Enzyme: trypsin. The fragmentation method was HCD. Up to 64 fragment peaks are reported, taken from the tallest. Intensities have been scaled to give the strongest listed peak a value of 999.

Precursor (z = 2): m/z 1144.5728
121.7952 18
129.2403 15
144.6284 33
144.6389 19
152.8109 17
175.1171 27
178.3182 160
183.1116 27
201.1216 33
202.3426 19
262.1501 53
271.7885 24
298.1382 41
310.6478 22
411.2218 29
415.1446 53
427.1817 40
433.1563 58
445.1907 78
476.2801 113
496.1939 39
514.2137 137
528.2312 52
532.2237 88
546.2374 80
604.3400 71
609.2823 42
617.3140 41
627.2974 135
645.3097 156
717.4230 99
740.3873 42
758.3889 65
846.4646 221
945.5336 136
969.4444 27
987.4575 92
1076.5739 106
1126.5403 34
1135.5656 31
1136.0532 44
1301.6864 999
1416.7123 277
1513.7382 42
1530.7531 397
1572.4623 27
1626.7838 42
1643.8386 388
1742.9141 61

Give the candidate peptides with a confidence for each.
  ISEDTVLNDPQMVELQTLSR: 99%

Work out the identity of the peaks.
175.1171,y1
183.1116,b2-H2O
201.1216,b2
262.1501,y2
427.1817,b4-H2O
433.1563,int. SEDT
445.1907,b4
476.2801,y4
528.2312,b5-H2O
546.2374,b5
604.3400,y5
617.3140,a6
627.2974,b6-H2O
645.3097,b6
717.4230,y6
740.3873,b7-H2O
758.3889,b7
846.4646,y7
945.5336,y8
969.4444,b9-H2O
987.4575,b9
1076.5739,y9
1135.5656,precursor-H2O²⁺
1136.0532,precursor-NH3²⁺
1301.6864,y11
1416.7123,y12
1513.7382,y13-NH3
1530.7531,y13
1643.8386,y14
1742.9141,y15

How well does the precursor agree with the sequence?
Calc. m/z 1144.5756, error -2.4 ppm.

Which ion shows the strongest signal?
That peak, m/z 1301.6864, is y11: the last 11 residues (PQMVELQTLSR), charge 1+.

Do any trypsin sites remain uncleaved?
No, none.